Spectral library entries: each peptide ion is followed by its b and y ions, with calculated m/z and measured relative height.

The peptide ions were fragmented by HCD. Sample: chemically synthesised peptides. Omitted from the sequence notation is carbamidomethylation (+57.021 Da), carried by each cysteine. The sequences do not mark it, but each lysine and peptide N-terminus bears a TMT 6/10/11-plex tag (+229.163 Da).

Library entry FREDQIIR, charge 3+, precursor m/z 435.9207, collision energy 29
[175.119:27] (y1)
[267.173:6] (b2 2+)
[288.203:14] (y2)
[331.695:4] (b3 2+)
[377.239:4] (b1)
[389.208:100] (b4 2+)
[401.287:12] (y3)
[453.238:27] (b5 2+)
[509.780:27] (b6 2+)
[529.346:40] (y4)
[566.322:18] (b7 2+)
[644.373:5] (y5)
[773.415:2] (y6)
[777.409:2] (b4)
[905.468:1] (b5)
[1018.552:2] (b6)

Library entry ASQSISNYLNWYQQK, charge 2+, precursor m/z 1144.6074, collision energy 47
[301.207:90] (b1)
[376.276:45] (y1)
[388.239:75] (b2)
[504.334:20] (y2)
[516.298:81] (b3)
[603.330:100] (b4)
[632.393:9] (y3)
[716.414:27] (b5)
[795.456:5] (y4)
[803.446:21] (b6)
[917.489:31] (b7)
[981.536:3] (y5)
[1080.552:6] (b8)
[1193.636:2] (b9)
[1307.679:2] (b10)

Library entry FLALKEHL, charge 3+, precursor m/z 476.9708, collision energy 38
[132.102:3] (y1)
[269.161:35] (y2)
[377.239:15] (b1)
[378.234:4] (y4 2+)
[398.203:3] (y3)
[434.776:1] (y5 2+)
[470.295:2] (y6 2+)
[490.323:19] (b2)
[516.354:67] (b5 2+)
[526.837:1] (y7 2+)
[561.360:34] (b3)
[580.876:100] (b6 2+)
[649.405:3] (b7 2+)
[674.444:7] (b4)
[755.461:3] (y4)
[868.545:1] (y5)
[939.582:1] (y6)

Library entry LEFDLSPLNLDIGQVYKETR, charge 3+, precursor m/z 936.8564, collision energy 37
[175.119:19] (y1)
[276.167:42] (y2)
[343.254:29] (b1)
[381.737:3] (y4 2+)
[405.209:6] (y3)
[463.269:6] (y5 2+)
[472.297:41] (b2)
[512.803:4] (y6 2+)
[576.832:4] (y7 2+)
[605.343:16] (y8 2+)
[619.365:14] (b3)
[661.885:90] (y9 2+)
[719.399:8] (y10 2+)
[734.392:100] (b4)
[762.467:5] (y4)
[775.941:4] (y11 2+)
[832.962:9] (y12 2+)
[847.476:44] (b5)
[925.530:18] (y5)
[934.508:97] (b6)
[938.031:22] (y14 2+)
[981.547:11] (y15 2+)
[1024.599:11] (y6)
[1038.089:10] (y16 2+)
[1095.602:3] (y17 2+)
[1144.645:10] (b8)
[1152.657:5] (y7)
[1169.136:3] (y18 2+)
[1209.679:33] (y8)
[1233.657:5] (y19 2+)
[1258.688:10] (b9)
[1267.201:5] (b18 2+)
[1317.725:3] (b19 2+)
[1322.763:15] (y9)
[1437.790:13] (y10)
[1486.799:8] (b11)
[1550.874:4] (y11)
[1664.917:3] (y12)

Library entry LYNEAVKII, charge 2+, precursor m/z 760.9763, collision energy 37
[343.254:91] (b1)
[506.318:34] (b2)
[602.444:45] (y3)
[620.361:20] (b3)
[638.887:100] (b7 2+)
[695.429:37] (b8 2+)
[701.512:21] (y4)
[749.403:38] (b4)
[772.549:24] (y5)
[820.440:39] (b5)
[901.592:9] (y6)
[919.509:32] (b6)
[1015.635:17] (y7)
[1178.698:23] (y8)

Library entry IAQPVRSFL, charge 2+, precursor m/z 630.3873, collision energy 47
[132.102:3] (y1)
[279.170:6] (y2)
[343.254:56] (b1)
[366.202:1] (y3)
[414.291:67] (b2)
[447.790:7] (b6 2+)
[522.303:6] (y4)
[542.350:100] (b3)
[621.372:2] (y5)
[639.403:2] (b4)
[718.425:11] (y6)
[738.471:6] (b5)
[846.483:2] (y7)
[917.520:11] (y8)

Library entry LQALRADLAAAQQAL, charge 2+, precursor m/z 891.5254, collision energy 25
[132.102:3] (y1)
[203.139:3] (y2)
[331.198:10] (y3)
[343.254:10] (b1)
[459.256:6] (y4)
[471.313:4] (b2)
[499.303:11] (b7 2+)
[530.293:4] (y5)
[542.350:2] (b3)
[555.845:3] (b8 2+)
[591.364:4] (b9 2+)
[601.330:2] (y6)
[626.882:8] (b10 2+)
[655.434:2] (b4)
[662.401:9] (b11 2+)
[672.367:2] (y7)
[726.430:34] (b12 2+)
[785.452:5] (y8)
[790.460:100] (b13 2+)
[811.535:2] (b5)
[825.978:100] (b14 2+)
[997.599:8] (b7)
[1110.683:3] (b8)
[1127.617:1] (y11)
[1181.720:4] (b9)
[1252.757:4] (b10)
[1311.738:1] (y13)
[1323.795:5] (b11)
[1439.797:2] (y14)
[1451.853:5] (b12)

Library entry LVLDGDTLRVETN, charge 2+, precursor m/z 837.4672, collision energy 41
[133.061:8] (y1)
[234.108:9] (y2)
[343.254:100] (b1)
[442.323:54] (b2)
[462.219:1] (y4)
[555.407:19] (b3)
[606.861:12] (b9 2+)
[618.321:4] (y5)
[656.395:3] (b10 2+)
[670.434:45] (b4)
[720.917:7] (b11 2+)
[727.455:6] (b5)
[731.405:4] (y6)
[832.452:30] (y7)
[842.482:35] (b6)
[943.530:16] (b7)
[947.479:1] (y8)
[1004.501:28] (y9)
[1056.614:5] (b8)
[1119.528:5] (y10)
[1232.612:5] (y11)
[1331.680:5] (y12)

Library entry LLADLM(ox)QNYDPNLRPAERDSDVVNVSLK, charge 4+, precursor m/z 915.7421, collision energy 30
[343.254:5] (b1)
[376.276:5] (y1)
[576.392:5] (y3)
[642.402:11] (b4)
[746.752:100] (y18 3+)
[879.483:5] (y14 2+)
[891.776:11] (b21 3+)
[987.640:11] (y7)
[1422.714:21] (b10)

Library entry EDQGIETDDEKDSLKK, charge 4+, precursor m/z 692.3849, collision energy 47
[359.213:34] (b1)
[367.270:2] (y2 2+)
[376.276:36] (y1)
[423.812:3] (y3 2+)
[467.328:22] (y4 2+)
[469.316:2] (y6 3+)
[474.240:100] (b2)
[512.331:5] (y7 3+)
[524.842:4] (y5 2+)
[550.673:3] (y8 3+)
[602.298:31] (b3)
[659.320:60] (b4)
[703.471:1] (y6 2+)
[733.534:6] (y2)
[767.992:3] (y7 2+)
[772.404:15] (b5)
[825.506:2] (y8 2+)
[846.618:2] (y3)
[901.446:10] (b6)
[917.441:2] (b12 2+)
[933.650:7] (y4)
[1002.494:1] (b7)
[1048.677:3] (y5)
[1117.521:6] (b8)
[1232.548:7] (b9)
[1361.591:2] (b10)

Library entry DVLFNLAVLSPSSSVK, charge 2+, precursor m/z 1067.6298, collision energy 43
[345.197:100] (b1)
[376.276:48] (y1)
[444.266:74] (b2)
[475.344:13] (y2)
[557.350:58] (b3)
[562.376:11] (y3)
[649.408:8] (y4)
[704.418:25] (b4)
[736.440:3] (y5)
[818.461:40] (b5)
[833.493:24] (y6)
[920.525:11] (y7)
[931.545:16] (b6)
[1002.582:15] (b7)
[1033.609:4] (y8)
[1101.651:5] (b8)
[1132.677:2] (y9)
[1203.715:2] (y10)